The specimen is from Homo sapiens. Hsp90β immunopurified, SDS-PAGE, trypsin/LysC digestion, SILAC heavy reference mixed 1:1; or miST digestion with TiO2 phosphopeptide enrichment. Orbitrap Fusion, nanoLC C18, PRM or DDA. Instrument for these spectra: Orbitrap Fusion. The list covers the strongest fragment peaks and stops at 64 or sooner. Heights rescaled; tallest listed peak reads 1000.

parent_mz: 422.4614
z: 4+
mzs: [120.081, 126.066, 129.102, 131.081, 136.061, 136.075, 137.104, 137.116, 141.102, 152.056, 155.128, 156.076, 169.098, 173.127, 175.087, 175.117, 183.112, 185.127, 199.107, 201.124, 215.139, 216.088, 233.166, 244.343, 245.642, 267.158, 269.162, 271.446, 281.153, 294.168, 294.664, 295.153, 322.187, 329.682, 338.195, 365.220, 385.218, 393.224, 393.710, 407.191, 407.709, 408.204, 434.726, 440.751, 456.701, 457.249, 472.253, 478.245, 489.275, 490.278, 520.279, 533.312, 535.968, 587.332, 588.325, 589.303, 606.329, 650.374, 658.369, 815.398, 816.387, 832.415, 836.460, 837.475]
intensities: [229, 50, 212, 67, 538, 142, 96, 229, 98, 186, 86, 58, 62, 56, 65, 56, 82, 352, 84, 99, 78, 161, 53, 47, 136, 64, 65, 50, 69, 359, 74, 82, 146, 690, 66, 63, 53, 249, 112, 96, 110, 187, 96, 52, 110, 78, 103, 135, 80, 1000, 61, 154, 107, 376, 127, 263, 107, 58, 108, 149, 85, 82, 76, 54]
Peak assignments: 185.127: y1 | 322.187: y2 | 393.224: y3 | 490.278: y4 | 245.642: y4 2+ | 587.332: y5 | 294.168: y5 2+ | 658.369: y6 | 329.682: y6 2+ | 407.191: b3-NH3 | 606.329: b5-H3PO4 | 832.415: b7-H3PO4 | 456.701: b7-H2O 2+ | 141.102: internal AP-CO | 169.098: internal AP | 365.220: internal VAPP | 294.664: y5 2+ isotope | 588.325: y5 isotope
Best hit: QER(+10)LS(ph)PEVAPPAHR(+10)
Probability correct: 0.99
Modifications: a heavy SILAC label on R3, phosphorylation on S5 and a heavy SILAC label on R14
Formula: C56[13C]12H112N15[15N]8O24P
Calculated monoisotopic mass: 1685.8154 Da
Mass error: +0.7 ppm
Source protein: Smad nuclear-interacting protein 1 (SNIP1, Q8TAD8)
Taxon: Homo sapiens
Precursor neutral mass: 1685.816 Da
Order not shown by the fragments: Q1-V8